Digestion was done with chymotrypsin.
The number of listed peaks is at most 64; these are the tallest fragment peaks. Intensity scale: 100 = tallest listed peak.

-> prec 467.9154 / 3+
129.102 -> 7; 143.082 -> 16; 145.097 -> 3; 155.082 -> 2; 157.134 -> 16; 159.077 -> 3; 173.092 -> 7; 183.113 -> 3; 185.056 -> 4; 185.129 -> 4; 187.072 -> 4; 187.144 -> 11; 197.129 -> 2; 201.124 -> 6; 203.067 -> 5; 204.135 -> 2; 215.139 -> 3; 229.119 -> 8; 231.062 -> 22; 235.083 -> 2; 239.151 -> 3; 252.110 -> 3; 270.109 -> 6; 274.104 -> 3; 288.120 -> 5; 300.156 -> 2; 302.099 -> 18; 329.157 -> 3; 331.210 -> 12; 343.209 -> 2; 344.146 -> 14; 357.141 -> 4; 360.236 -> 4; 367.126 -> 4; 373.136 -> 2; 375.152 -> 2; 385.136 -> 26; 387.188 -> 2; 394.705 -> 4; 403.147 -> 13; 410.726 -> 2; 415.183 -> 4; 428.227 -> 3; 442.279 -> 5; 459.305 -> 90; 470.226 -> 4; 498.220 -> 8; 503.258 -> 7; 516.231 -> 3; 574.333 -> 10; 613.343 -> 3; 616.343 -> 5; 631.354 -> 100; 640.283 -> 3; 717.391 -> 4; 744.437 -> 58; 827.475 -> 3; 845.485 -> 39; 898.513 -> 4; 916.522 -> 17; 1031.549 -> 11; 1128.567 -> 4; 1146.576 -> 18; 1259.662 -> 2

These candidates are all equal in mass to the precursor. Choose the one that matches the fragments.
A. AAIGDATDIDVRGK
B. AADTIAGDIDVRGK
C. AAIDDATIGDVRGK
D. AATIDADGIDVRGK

C. Count of matched b and y ions: 7 for A, 6 for B, 12 for C and 7 for D.

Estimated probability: 99%
Explained peaks:
129.10,y1-H2O
143.08,b2
145.10,internal AT-CO
155.08,internal AT-H2O
157.13,internal AI-CO
159.08,internal DA-CO
173.09,internal AT
185.13,internal AI
187.07,internal DA
187.14,internal TI-CO
197.13,internal TI-H2O
201.12,internal ID-CO
203.07,internal DD-CO
204.14,y2
215.14,internal TI
229.12,internal ID
231.06,internal DD
270.11,internal DAT-H2O
288.12,internal DAT
300.16,internal AID
302.10,internal DDA
343.21,y3-NH3
344.15,internal IDD
360.24,y3
387.19,internal TIGD
403.15,internal DDAT
415.18,internal AIDD
428.23,internal GDVR
442.28,y4-NH3
459.31,y4
574.33,y5
613.34,y6-H2O
631.35,y6
744.44,y7
827.48,y8-H2O
845.49,y8
898.51,y9-H2O
916.52,y9
1031.55,y10
1128.57,y11-H2O
1146.58,y11
1259.66,y12